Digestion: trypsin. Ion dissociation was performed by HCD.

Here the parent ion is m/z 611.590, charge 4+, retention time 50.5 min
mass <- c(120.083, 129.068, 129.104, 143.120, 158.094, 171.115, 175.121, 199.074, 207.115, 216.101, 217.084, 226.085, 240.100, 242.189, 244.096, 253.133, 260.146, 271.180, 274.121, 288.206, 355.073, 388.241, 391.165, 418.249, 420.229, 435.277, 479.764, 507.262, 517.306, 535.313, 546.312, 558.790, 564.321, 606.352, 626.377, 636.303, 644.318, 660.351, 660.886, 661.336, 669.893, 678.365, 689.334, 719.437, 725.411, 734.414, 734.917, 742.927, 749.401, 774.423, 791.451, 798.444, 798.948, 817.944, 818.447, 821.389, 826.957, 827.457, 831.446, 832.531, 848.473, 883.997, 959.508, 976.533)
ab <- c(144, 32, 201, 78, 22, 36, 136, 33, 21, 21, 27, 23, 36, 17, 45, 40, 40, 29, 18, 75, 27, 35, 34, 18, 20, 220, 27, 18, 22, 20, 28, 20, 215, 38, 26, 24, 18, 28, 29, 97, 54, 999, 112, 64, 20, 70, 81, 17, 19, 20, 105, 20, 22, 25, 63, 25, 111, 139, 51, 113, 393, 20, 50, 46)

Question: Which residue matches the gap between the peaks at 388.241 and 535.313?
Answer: Observed 147.072, residue mass 147.068, matched to phenylalanine (F).

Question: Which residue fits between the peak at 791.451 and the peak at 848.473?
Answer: Spacing 57.022 -> glycine (G), residue mass 57.021.

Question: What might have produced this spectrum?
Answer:
  KMKFALLKGSFSEQGINEFLR	confident, 99%

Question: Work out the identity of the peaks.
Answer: {"imm F": 120.083, "GI-CO internal": 143.120, "y1-NH3": 158.094, "GI internal": 171.115, "y1": 175.121, "SE-H2O internal": 199.074, "NE-CO internal": 216.101, "SE internal": 217.084, "NE-H2O internal": 226.085, "LK internal": 242.189, "NE internal": 244.096, "b2": 260.146, "y2-NH3": 271.180, "y2": 288.206, "b3": 388.241, "NEF internal": 391.165, "y3-NH3": 418.249, "KGSF internal": 420.229, "y3": 435.277, "y8-H2O^2": 479.764, "b4-H2O": 517.306, "b4": 535.313, "y4-H2O": 546.312, "y4": 564.321, "b5": 606.352, "b11^2": 626.377, "y5-H2O": 660.351, "b12-H2O^2": 660.886, "y5-NH3": 661.336, "b12^2": 669.893, "y5": 678.365, "b6": 719.437, "b13-H2O^2": 725.411, "b13^2": 734.414, "b13^2 M+1": 734.917, "y6-NH3": 774.423, "y6": 791.451, "b14^2": 798.444, "b14^2 M+1": 798.948, "b15-H2O^2": 817.944, "b15-NH3^2": 818.447, "b15^2": 826.957, "b15^2 M+1": 827.457, "y7-NH3": 831.446, "y7": 848.473, "y8-NH3": 959.508, "y8": 976.533}

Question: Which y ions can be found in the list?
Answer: y1, y2, y3, y4, y5, y6, y7 and y8.

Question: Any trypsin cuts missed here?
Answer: 3, C-terminal to K1, K3 and K8.

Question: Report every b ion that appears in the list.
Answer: b2, b3, b4, b5, b6, b11, b12, b13, b14 and b15.

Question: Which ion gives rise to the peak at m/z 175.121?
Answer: You are looking at y1 at m/z 175.121, which corresponds to the last residue (R), charge 1+.